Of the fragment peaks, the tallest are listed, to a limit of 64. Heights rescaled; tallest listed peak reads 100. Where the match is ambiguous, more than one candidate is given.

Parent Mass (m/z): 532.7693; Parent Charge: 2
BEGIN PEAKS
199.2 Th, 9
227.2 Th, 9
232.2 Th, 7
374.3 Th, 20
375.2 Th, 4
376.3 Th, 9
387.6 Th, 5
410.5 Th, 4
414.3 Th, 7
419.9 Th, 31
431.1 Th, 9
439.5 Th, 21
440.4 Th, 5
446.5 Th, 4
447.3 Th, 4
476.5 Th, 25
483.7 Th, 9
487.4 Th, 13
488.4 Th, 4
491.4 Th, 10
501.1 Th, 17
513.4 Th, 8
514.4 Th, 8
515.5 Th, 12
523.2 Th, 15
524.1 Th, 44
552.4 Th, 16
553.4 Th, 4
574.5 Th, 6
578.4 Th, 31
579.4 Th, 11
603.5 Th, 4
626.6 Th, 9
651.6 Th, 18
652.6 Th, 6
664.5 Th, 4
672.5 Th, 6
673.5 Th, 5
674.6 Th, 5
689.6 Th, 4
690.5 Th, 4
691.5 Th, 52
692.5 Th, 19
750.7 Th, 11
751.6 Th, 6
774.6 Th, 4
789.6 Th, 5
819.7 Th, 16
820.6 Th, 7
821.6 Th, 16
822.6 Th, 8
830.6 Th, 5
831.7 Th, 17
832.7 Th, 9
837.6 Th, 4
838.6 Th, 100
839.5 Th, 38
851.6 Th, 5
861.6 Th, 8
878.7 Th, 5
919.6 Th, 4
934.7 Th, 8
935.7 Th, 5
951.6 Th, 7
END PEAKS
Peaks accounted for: 199.2 -> a2 | 227.2 -> b2 | 374.3 -> b3 | 375.2 -> b3 isotope | 376.3 -> y4 | 419.9 -> y8²⁺ | 476.5 -> y9²⁺ | 487.4 -> b4 | 488.4 -> b4 isotope | 491.4 -> y5 | 524.1 -> precursor-H2O²⁺ | 574.5 -> b5 | 578.4 -> y6 | 579.4 -> y6 isotope | 689.6 -> b6 | 691.5 -> y7 | 692.5 -> y7 isotope | 838.6 -> y8 | 839.5 -> y8 isotope | 861.6 -> b8 | 951.6 -> y9
Putative peptide: ILM(+15.99)LSDGN(+0.98)GK, very likely, 90%
PTMs: oxidation on M3 and deamidation on N8
Formula: C44H77N11O17S
Calculated mass: 1063.5220 Da
Precursor mass error: +2.0 ppm
Matched intensity: 56%

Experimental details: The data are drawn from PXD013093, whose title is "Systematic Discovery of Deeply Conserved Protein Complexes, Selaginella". Sample organism: Selaginella moellendorffii. The sample: run type: fraction series; material: green tissue; extract: native protein extract, size exclusion chromatography; fraction: SEC fraction 26. The proteins underwent trypsin digestion. Measurements were performed with Orbitrap Fusion Lumos as the instrument. The fragment scans are low resolution (about ±0.5 m/z).